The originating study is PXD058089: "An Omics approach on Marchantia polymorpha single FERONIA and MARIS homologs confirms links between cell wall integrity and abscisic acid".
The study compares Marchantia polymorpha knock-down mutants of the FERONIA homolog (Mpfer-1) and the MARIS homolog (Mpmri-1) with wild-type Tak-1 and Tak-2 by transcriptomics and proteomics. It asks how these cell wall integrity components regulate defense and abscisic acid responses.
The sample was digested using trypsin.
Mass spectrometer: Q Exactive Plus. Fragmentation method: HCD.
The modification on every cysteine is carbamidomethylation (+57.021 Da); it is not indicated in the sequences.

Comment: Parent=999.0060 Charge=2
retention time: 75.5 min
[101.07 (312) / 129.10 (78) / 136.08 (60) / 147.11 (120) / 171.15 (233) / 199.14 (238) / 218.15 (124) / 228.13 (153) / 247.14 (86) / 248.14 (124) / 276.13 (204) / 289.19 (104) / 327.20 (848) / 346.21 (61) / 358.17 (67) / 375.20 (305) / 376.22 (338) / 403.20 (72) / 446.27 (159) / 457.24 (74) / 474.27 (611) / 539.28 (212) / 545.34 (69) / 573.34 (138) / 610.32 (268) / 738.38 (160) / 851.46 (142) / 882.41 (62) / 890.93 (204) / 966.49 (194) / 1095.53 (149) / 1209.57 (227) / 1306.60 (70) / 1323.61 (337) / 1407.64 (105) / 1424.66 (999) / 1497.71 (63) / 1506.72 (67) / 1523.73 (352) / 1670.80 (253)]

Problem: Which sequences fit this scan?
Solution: VVQFVTNNEDLQAYSAAK
Probability: 0.99

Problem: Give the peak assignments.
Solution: {"147.11": "y1", "218.15": "y2", "289.19": "y3", "376.22": "y4", "539.28": "y5", "610.32": "y6", "738.38": "y7", "851.46": "y8", "966.49": "y9", "1095.53": "y10", "1209.57": "y11", "1323.61": "y12", "1424.66": "y13", "1523.73": "y14", "1670.80": "y15", "199.14": "b2", "327.20": "b3", "474.27": "b4", "573.34": "b5", "129.10": "y1-H2O", "1306.60": "y12-NH3", "1407.64": "y13-NH3", "890.93": "y16-H2O 2+", "457.24": "b4-NH3", "171.15": "a2", "446.27": "a4", "545.34": "a5", "228.13": "internal VQ", "247.14": "internal FV", "248.14": "internal QF-CO", "276.13": "internal QF", "375.20": "internal VQF", "101.07": "imm Q", "136.08": "imm Y"}

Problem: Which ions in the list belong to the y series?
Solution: y1, y2, y3, y4, y5, y6, y7, y8, y9, y10, y11, y12, y13, y14 and y15.

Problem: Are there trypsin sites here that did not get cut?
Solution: No.